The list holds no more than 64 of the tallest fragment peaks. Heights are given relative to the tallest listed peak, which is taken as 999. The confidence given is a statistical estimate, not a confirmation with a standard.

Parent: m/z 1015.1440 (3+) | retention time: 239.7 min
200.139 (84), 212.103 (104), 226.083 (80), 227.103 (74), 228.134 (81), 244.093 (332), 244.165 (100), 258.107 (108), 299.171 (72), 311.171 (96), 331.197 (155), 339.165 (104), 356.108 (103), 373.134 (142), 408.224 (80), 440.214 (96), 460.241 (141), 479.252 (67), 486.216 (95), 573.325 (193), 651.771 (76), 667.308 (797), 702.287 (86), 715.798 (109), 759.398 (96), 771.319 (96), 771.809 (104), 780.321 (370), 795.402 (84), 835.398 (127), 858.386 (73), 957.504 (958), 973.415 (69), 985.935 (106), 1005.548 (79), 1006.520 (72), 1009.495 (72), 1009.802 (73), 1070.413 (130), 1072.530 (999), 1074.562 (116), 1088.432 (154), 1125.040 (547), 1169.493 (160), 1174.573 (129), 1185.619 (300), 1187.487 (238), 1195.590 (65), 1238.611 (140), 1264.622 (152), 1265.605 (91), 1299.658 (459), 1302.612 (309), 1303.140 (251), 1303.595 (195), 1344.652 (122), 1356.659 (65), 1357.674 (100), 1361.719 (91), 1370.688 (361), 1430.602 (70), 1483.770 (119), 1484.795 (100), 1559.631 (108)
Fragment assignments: y2 at 244.165, y3 at 331.197, y4 at 460.241, y5 at 573.325, y6 at 759.398, y8 at 957.504, y8++ at 479.252, y9 at 1072.530, y10 at 1185.619, y11 at 1299.658, y12 at 1370.688, y13 at 1483.770, b2 at 244.093, b4 at 486.216, b7 at 858.386, b8 at 973.415, b9 at 1088.432, b10 at 1187.487, b11++ at 651.771, b12 at 1430.602, b12++ at 715.798, b13 at 1559.631, b13++ at 780.321, b17++ at 985.935, b2-H2O at 226.083, b3-H2O at 339.165, b9-H2O at 1070.413, b10-H2O at 1169.493, b13-H2O++ at 771.319, b13-NH3++ at 771.809, internal NI-CO at 200.139, internal NI at 228.134, internal QE at 258.107, internal LAN at 299.171, internal DQE at 373.134, internal NIDP at 440.214
Candidate: ENIEKDEDDVDQELANIDPTWIESPK at M+1 (90%)
Formula: C130H200N32O52
Matched intensity: 62%
Backbone bonds with an ion: 19 of 25
Protein match: SRSF protein kinase 2 (SRPK2, P78362)
Residues: 357-382
Neutral mass: 3042.410 Da (M+1 peak)

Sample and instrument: This sample is of Homo sapiens origin. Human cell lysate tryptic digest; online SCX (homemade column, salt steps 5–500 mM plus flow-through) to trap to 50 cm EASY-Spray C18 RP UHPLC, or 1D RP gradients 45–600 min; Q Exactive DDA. Sample details: material: cell lysate tryptic digest; method: 1D RP UHPLC-MS/MS, 360 min gradient. Cleavage enzyme: trypsin. How were the ions fragmented? By HCD.